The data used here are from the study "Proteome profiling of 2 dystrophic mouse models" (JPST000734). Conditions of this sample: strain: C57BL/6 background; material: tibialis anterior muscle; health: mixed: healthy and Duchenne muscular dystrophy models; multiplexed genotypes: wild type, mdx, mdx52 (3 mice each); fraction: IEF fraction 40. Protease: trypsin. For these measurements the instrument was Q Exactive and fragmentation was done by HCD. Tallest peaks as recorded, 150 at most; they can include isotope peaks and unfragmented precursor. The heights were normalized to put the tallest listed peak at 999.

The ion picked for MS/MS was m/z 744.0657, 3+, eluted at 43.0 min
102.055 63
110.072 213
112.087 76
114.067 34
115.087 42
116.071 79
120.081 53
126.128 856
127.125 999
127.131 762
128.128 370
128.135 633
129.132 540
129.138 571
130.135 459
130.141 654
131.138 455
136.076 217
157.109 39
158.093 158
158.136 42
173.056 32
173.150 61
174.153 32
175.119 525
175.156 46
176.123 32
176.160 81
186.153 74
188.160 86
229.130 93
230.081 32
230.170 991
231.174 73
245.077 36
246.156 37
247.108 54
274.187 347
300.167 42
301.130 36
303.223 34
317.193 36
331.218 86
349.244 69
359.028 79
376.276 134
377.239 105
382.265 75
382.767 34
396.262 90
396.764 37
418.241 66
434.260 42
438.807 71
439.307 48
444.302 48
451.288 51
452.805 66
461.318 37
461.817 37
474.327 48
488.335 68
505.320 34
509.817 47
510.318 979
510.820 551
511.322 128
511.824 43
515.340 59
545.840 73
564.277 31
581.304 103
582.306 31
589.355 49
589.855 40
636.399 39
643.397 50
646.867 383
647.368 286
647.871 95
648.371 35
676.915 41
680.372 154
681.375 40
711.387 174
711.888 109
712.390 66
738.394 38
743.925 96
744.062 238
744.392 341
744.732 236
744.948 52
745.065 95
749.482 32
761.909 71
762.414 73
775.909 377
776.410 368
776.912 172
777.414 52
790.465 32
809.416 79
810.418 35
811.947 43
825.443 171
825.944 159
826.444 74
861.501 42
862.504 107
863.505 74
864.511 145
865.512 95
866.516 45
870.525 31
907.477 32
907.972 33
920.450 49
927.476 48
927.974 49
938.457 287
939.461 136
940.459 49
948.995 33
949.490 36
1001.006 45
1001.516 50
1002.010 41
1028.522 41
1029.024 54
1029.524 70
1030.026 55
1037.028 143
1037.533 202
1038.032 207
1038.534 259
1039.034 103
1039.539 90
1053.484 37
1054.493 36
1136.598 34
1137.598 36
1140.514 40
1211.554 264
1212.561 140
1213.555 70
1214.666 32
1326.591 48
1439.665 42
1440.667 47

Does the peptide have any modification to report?
Yes, list a TMT 6/10/11-plex tag on the N-terminus and a TMT 6/10/11-plex tag on K3.

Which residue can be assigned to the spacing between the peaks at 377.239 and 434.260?
The gap amounts to 57.021; the matching residue is glycine (G) at residue mass 57.021.

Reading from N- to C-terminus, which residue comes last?
R (arginine).

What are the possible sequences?
[+229.1629]-FGK[+229.1629]LDASDEEVYTAAR
Posterior probability: 99%
Alternative assignments: -

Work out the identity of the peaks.
* 127.13 = reporter ion
* 230.17 = cleaved tag
* 510.32 = b5^2+
* 126.13 = reporter ion
* 127.13 = reporter ion
* 130.14 = reporter ion
* 128.14 = reporter ion
* 129.14 = reporter ion
* 510.82 = b5^2+ isotope
* 129.13 = reporter ion
* 175.12 = y1
* 130.14 = reporter ion
* 131.14 = reporter ion
* 646.87 = b8^2+
* 775.91 = b10^2+
* 128.13 = reporter ion
* 776.41 = b10^2+ isotope
* 744.39 = prec^3+ isotope
* 938.46 = y8
* 647.37 = b8^2+ isotope
* 1211.55 = y11
* 744.06 = prec^3+
* 744.73 = prec^3+ 2nd isotope
* 136.08 = imm. Y
* 711.39 = b9^2+
* 776.91 = b10^2+ 2nd isotope
* 825.44 = b11^2+
* 825.94 = b11^2+ isotope
* 158.09 = y1-NH3
* 680.37 = y6
* 1212.56 = y11 isotope
* 939.46 = y8 isotope
* 511.32 = b5^2+ 2nd isotope
* 711.89 = b9^2+ isotope
* 377.24 = b1
* 581.30 = y5
* 647.87 = b8^2+ 2nd isotope
* 745.07 = prec^3+ 3rd isotope
* 229.13 = y2-NH3
* 396.26 = b3^2+
* 809.42 = y7
* 112.09 = imm. R-NH3
* 826.44 = b11^2+ 2nd isotope
* 545.84 = b6^2+
* 231.17 = cleaved tag isotope
* 1213.56 = y11 2nd isotope
* 349.24 = a1
* 418.24 = y4
* 712.39 = b9^2+ 2nd isotope
* 452.81 = b4^2+
* 102.06 = imm. E
* 120.08 = imm. F
* 777.41 = b10^2+ 3rd isotope
* 643.40 = internal GK[+229.1629]LD
* 927.97 = y15^2+ isotope
* 589.36 = b7^2+
* 920.45 = y8-H2O
* 940.46 = y8 2nd isotope
* 1326.59 = y12
* 927.48 = y15^2+
* 1440.67 = y13 isotope
* 511.82 = b5^2+ 3rd isotope
* 1439.67 = y13
* 300.17 = y3-NH3
* 434.26 = b2
* 1140.51 = y10
* 589.86 = b7^2+ isotope
* 681.38 = y6 isotope
* 157.11 = y1-H2O
* 738.39 = prec-NH3^3+
* 396.76 = b3^2+ isotope
* 246.16 = y2
* 1053.48 = y9
* 317.19 = y3
* 245.08 = internal DE
* 1054.49 = y9 isotope
* 810.42 = y7 isotope
* 648.37 = b8^2+ 3rd isotope
* 176.12 = y1 isotope
* 564.28 = y5-NH3
* 582.31 = y5 isotope

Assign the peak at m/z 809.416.
The peak at m/z 809.416 comes from y7, that is, the last 7 residues (EVYTAAR), charge 1+.

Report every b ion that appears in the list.
b1, b2, b3, b4, b5, b6, b7, b8, b9, b10 and b11.

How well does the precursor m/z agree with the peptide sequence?
The computed m/z is 744.0634; the error is therefore +3.1 ppm.

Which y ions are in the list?
y1, y2, y3, y4, y5, y6, y7, y8, y9, y10, y11, y12, y13 and y15.